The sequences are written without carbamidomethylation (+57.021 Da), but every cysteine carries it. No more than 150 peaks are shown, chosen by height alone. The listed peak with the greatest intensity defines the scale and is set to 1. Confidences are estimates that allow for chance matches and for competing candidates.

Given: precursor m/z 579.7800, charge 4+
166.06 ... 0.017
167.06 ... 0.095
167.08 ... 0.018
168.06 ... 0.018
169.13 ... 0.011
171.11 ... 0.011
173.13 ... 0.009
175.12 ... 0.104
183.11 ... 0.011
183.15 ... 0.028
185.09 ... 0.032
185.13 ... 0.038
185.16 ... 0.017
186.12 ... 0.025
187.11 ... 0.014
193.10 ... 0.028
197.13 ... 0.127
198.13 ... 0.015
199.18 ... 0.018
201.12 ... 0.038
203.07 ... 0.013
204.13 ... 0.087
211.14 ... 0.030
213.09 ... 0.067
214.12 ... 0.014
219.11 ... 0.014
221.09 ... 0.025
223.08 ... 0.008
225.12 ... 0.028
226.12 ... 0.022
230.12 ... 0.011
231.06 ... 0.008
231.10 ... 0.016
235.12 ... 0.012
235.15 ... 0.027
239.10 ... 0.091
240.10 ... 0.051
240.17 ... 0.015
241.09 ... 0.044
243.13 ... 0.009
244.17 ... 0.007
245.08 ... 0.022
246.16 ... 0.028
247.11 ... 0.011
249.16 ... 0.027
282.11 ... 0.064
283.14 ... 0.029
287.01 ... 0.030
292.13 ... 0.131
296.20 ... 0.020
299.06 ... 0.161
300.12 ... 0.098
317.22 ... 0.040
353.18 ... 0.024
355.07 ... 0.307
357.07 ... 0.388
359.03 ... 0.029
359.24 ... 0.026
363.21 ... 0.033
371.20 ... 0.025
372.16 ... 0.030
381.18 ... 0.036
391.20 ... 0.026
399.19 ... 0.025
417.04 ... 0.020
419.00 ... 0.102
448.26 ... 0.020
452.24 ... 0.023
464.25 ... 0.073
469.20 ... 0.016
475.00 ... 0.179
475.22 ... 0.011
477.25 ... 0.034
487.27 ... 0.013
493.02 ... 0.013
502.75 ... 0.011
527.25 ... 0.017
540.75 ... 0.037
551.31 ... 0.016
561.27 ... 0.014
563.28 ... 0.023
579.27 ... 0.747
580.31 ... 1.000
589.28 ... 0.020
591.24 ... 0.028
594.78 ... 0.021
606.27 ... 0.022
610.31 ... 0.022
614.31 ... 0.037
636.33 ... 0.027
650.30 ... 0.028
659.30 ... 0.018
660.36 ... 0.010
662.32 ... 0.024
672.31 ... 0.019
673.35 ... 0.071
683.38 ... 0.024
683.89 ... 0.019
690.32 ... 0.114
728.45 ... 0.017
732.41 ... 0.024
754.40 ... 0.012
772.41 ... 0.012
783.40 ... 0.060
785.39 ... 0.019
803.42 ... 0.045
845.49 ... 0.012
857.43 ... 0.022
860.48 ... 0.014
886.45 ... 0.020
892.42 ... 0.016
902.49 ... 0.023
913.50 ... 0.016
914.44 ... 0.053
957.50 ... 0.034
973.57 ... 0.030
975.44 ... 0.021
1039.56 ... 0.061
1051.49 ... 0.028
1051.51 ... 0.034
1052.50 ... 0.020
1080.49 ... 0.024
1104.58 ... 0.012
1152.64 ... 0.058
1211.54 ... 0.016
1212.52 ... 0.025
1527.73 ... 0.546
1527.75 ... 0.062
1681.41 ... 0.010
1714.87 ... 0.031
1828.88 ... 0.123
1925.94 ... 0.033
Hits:
- AGYVPDSVPLEHHMFGMMLGK 99%
Formula: C104H158N26O28S3
Error: +0.3 ppm
Explained intensity: 24%
Bond coverage: 16 of 20
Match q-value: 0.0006
From protein: Arginine--tRNA ligase (argS, A0ABD0BUD5)
Location: 355-375
Taxon: Enterobacter cloacae
Assignments:
1527.73: y13+
292.13: b3+
1828.88: y16+
690.32: b7+
300.12: internal-PDS
204.13: y2+
282.11: internal-PDS-H2O
783.40: y7+
914.44: y8+
317.22: y3+
477.25: internal-PLEH
1925.94: y17+
363.21: a4+
1051.49: y9+
650.30: y11-H2O++
636.33: y6+
391.20: b4+
399.19: internal-VPDS
186.12: y2-H2O+
662.32: a7+
857.43: y15++
594.78: y10++
886.45: b9+
448.26: y4+
1052.50: y9+ isotope
672.31: b7-H2O+
659.30: y11++
187.11: y2-NH3+
475.22: internal-YVPD

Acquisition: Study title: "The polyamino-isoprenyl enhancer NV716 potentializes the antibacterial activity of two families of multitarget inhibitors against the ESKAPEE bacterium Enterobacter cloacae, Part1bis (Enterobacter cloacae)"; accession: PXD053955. Organism(s): Enterobacter cloacae. Conditions of this sample: strain: ATCC 23355; material: cell lysate; extract: streptavidin enrichment of click-labelled proteins. Protease: trypsin. Data were collected on Q Exactive Plus. These are deconvoluted peaks, so an ion of higher charge, the precursor included, can appear at its 1+ m/z.